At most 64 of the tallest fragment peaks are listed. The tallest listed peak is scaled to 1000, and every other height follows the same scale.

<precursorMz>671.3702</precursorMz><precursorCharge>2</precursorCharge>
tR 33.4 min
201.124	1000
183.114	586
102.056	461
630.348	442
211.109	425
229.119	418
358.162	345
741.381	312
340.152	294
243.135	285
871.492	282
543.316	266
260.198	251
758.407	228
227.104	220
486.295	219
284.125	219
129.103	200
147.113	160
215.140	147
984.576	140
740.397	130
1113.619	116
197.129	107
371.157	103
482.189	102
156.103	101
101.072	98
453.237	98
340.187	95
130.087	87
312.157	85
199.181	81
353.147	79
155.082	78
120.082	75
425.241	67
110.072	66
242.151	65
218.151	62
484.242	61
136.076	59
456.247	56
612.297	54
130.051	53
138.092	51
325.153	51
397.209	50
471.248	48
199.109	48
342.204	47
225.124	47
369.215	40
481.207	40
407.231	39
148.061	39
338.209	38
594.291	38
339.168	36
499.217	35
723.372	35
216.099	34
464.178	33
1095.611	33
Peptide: EVQ(deam)LIQSGPELK (secure, 99%)
Modified residues: deamidation on Q3; Calculated monoisotopic mass: 1340.7187 Da; Precursor error: +5.3 ppm; Protein: Ig-like domain-containing protein (A0A3Q2H306); Residues: 1-12; Taxon: Equus caballus; Neutral mass: 1340.726 Da; Order taken from the database: E1-V2, P9-E10
Peaks accounted for: immonium Q (101.072), a1 (102.056), y1-H2O (129.103), y1-NH3 (130.087), y1 (147.113), GP internal (155.082), PE-CO internal (199.109), a2 (201.124), b2-H2O (211.109), Q(deam)L-CO internal (215.140), QS internal (216.099), PE internal (227.104), b2 (229.119), IQ internal (242.151), Q(deam)L internal (243.135), y2 (260.198), GPE internal (284.125), b3-H2O (340.152), PEL internal (340.187), VQ(deam)L internal (342.204), b3 (358.162), SGPE internal (371.157), GPEL internal (397.209), b4-H2O (453.237), b4 (471.248), y4 (486.295), y5 (543.316), y6 (630.348), y7-H2O (740.397), y7-NH3 (741.381), y7 (758.407), y8 (871.492), y9 (984.576), y10-H2O (1095.611), y10 (1113.619)

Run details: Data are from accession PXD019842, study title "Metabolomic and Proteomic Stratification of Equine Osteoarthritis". Source organism: Equus caballus. Recorded for this sample: material: synovial fluid; extract: native (no depletion). The protease here was trypsin. MS instrument: Q Exactive.